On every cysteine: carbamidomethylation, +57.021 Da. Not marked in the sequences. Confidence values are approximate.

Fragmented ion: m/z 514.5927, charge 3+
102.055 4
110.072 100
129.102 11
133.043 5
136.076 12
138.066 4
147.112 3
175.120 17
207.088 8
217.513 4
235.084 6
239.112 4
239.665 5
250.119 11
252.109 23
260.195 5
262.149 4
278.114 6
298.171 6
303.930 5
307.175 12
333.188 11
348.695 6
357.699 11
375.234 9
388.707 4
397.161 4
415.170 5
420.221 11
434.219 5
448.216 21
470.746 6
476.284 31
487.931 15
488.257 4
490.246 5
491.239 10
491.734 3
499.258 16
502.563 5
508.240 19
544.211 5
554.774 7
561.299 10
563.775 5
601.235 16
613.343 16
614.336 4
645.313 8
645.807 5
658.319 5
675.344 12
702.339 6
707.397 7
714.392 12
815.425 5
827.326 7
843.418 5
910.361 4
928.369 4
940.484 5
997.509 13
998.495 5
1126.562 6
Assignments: 175.120 [y1 +R] | 333.188 [y3 +SA] | 448.216 [y4 +D] | 561.299 [y5 +L] | 675.344 [y6 +N] | 707.397 [b7] | 434.219 [b8^2+ +C] | 491.239 [b9^2+ +N] | 658.319 [y6-NH3] | 110.072 [immonium H] | 133.043 [immonium C(cam)]
Peptide matches:
  HRVIGSGCNLDSAR: fairly high
Mods: only the fixed ones
Monoisotopic mass: 1540.7529 Da
Error: +2.2 ppm
Matched intensity: 32%
Protein match: L-lactate dehydrogenase B chain (Ldhb, P16125)
Species: Mus musculus
Order not shown by the fragments: H1-G7, S12-A13

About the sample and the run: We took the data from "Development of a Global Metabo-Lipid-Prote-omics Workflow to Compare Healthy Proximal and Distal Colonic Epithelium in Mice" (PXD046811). Species sampled: Mus musculus. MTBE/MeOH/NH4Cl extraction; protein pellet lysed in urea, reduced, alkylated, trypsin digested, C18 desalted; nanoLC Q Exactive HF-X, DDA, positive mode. Experimental condition: genotype: wild type; health: healthy. The proteins had been digested by trypsin. Note that the data were acquired on Q Exactive HF-X with HCD fragmentation.